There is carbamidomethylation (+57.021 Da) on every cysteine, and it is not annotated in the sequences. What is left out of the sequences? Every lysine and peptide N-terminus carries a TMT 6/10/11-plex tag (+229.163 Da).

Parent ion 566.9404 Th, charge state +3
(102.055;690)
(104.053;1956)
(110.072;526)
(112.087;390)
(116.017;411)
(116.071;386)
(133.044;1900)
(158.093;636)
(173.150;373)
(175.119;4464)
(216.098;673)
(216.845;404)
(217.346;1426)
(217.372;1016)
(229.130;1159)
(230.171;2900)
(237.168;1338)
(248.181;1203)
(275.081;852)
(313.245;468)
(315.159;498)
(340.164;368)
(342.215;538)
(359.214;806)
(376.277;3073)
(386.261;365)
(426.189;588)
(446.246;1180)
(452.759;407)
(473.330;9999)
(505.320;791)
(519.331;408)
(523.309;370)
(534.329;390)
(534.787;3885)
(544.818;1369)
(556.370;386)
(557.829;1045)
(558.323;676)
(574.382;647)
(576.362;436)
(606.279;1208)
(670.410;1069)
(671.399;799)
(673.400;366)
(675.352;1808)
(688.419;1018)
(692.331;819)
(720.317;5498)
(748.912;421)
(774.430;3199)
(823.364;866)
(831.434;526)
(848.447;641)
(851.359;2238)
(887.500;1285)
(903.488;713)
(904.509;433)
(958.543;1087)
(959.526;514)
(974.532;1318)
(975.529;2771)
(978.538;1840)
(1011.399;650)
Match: SECNMCNTPK (confidence 0.99)
Chemical formula: C62[13C]8H117N17[15N]2O23S3 | Theoretical neutral mass: 1697.7941 Da | Precursor error: +3.1 ppm | Share of listed intensity explained: 47%
Ions assigned: 102.055 = imm E, 104.053 = imm M, 133.044 = imm C(cam), 230.171 = intact tag, 237.168 = y2^2, 376.277 = y1, 446.246 = b2, 473.330 = y2, 556.370 = y3-H2O, 574.382 = y3, 606.279 = b3, 670.410 = y4-H2O, 671.399 = y4-NH3, 688.419 = y4, 720.317 = b4, 823.364 = a5, 831.434 = y5-NH3, 848.447 = y5, 851.359 = b5, 1011.399 = b6

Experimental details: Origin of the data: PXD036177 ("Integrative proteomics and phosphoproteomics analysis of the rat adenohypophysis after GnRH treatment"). Biological source: Rattus norvegicus. Conditions of this sample: material: adenohypophysis; multiplexed conditions: negative control and GnRH (gonadorelin) treated. Peptides were generated by digestion with trypsin. Instrument: Q Exactive HF (fragmentation by HCD).